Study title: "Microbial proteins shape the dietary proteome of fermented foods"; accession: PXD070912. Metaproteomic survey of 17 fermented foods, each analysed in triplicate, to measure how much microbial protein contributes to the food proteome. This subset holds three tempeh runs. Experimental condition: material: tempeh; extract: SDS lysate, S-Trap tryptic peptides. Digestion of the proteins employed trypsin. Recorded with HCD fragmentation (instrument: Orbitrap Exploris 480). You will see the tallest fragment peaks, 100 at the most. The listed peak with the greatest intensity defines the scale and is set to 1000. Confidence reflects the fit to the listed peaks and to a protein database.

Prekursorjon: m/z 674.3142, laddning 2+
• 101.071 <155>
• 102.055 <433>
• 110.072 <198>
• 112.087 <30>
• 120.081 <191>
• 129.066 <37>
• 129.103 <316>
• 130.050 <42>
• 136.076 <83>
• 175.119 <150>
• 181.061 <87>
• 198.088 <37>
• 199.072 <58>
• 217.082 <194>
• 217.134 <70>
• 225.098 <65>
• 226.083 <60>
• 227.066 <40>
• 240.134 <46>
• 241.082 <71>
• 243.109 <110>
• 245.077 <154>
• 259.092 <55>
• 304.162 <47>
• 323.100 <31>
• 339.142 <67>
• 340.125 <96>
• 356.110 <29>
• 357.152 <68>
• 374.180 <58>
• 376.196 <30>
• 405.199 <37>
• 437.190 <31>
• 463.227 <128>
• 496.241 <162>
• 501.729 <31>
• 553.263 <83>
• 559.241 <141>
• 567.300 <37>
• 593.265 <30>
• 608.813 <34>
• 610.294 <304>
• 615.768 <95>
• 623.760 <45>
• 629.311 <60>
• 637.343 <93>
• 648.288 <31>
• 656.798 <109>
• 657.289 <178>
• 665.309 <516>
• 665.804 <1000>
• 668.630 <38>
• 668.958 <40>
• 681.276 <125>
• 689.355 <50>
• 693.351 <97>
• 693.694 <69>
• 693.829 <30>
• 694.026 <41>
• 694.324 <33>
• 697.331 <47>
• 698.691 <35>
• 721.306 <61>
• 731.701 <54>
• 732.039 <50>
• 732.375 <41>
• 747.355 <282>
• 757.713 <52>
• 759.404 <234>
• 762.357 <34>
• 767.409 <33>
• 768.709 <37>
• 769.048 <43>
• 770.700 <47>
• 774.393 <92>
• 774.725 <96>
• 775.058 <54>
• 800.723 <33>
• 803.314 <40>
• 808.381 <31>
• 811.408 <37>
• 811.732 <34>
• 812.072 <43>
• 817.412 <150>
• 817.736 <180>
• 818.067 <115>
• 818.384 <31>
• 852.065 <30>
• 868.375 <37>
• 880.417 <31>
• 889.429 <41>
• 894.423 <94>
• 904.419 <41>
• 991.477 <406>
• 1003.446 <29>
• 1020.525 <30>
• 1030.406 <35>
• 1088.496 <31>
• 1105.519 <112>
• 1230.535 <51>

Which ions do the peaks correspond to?
mz,ion
175.12,y1
376.20,y3
463.23,y4
610.29,y5
747.36,y6
374.18,y6(2+)
894.42,y7
991.48,y8
496.24,y8(2+)
1105.52,y9
553.26,y9(2+)
243.11,b2
357.15,b3
593.27,y5-NH3
1088.50,y9-NH3
225.10,b2-H2O
226.08,b2-NH3
339.14,b3-H2O
340.13,b3-NH3
721.31,b6-NH3
868.38,b7-NH3
101.07,a1
665.31,precursor-H2O(2+)
665.80,precursor-NH3(2+)
110.07,immonium H
112.09,immonium R-NH3
120.08,immonium F

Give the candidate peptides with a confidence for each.
* QNNPFHFSSNR (confident)

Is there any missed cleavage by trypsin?
No site was missed.

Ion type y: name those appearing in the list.
y1, y3, y4, y5, y6, y7, y8 and y9.

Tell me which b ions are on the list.
b2 and b3.

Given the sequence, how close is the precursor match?
From the calculated m/z, 674.3131, an error of +1.7 ppm follows.